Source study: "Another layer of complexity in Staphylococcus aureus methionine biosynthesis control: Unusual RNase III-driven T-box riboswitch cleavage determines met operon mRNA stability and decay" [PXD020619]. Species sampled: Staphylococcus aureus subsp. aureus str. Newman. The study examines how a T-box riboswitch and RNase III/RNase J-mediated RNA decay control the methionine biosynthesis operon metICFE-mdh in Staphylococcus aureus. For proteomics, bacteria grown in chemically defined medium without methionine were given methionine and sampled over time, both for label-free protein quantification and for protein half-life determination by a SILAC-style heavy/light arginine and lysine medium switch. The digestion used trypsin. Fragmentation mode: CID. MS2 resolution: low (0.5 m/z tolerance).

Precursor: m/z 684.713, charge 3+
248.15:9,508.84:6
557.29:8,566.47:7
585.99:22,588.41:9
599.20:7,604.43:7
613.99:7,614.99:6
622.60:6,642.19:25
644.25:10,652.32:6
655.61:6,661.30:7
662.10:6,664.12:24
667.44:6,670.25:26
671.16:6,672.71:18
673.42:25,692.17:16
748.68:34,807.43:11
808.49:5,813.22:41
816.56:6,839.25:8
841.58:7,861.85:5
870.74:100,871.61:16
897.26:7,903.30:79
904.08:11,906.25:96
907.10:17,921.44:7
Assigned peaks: 248.15 is y2, 557.29 is b6, 585.99 is y10^2, 588.41 is y5, 642.19 is y17^3, 652.32 is b7-H2O, 670.25 is b7, 671.16 is b7 isotope, 692.17 is y12^2, 748.68 is y13^2, 813.22 is y14^2, 816.56 is y7, 870.74 is y15^2, 903.30 is b17^2, 906.25 is y16^2
Suggested sequence: AGLADEIPDIKIEVPKDTK, 0.99
Elemental formula: C91H154N22O31 | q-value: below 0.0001 | Source protein: Arginine--tRNA ligase (argS, A6QER9) | Residues: 22-40 | Precursor neutral mass: 2051.117 Da